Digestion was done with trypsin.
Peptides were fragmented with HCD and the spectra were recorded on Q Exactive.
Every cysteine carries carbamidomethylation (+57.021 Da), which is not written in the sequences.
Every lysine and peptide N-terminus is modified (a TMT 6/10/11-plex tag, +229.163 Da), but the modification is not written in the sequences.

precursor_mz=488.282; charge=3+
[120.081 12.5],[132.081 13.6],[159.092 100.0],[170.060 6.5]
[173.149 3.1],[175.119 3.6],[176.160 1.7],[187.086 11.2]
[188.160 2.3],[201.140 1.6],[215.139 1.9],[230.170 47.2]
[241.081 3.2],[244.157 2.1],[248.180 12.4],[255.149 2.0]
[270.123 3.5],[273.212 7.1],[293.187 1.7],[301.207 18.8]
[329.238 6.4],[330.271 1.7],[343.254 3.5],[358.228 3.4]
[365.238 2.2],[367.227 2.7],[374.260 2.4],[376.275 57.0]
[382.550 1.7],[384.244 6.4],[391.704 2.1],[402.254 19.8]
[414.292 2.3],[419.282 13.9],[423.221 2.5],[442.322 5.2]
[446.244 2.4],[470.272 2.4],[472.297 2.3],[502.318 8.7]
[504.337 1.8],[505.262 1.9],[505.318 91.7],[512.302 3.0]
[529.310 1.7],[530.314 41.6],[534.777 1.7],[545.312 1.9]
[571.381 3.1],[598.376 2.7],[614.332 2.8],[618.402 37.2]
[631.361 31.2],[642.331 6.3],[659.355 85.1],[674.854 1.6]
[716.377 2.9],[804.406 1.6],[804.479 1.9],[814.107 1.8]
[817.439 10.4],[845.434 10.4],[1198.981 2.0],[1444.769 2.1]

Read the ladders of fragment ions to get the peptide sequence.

Precursor m/z = 488.282, charge = 3+, neutral mass = 1461.824 Da.

y ions, from the C-terminus, starting at water plus a proton (19.018):
y1 376.275: +357.257 = K(+229.16)
y2 505.318: +129.043 = E
y3 618.402: +113.084 = L/I
y4 804.479: +186.077 = W
Going from the last y ion to the whole peptide (MH+): 658.35 = a gap of unknown composition

The b-ion series, read from the N-terminus, with a start of 1.007 (one proton):
b1 301.207: +300.200 = A with the terminal +229.16
b2 402.254: +101.047 = T
b3 530.314: +128.060 = Q
b4 659.355: +129.041 = E
b5 845.434: +186.079 = W
Step from the final b ion to the whole peptide (MH+ - H2O): 599.39 = a gap of unknown composition

This spectrum was matched to ATQEWLEK, which has a computed mass of 1461.823 Da. Note that the steps do not separate L from I.

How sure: 99%
Assigned peaks:
mz,ion
159.092,Imm-W
230.170,whole tag
244.157,y2-H2O++
273.212,a1
301.207,b1
374.260,a2
376.275,y1
384.244,b2-H2O
402.254,b2
502.318,a3
505.318,y2
512.302,b3-H2O
530.314,b3
618.402,y3
631.361,a4
642.331,b4-NH3
659.355,b4
804.479,y4
817.439,a5
845.434,b5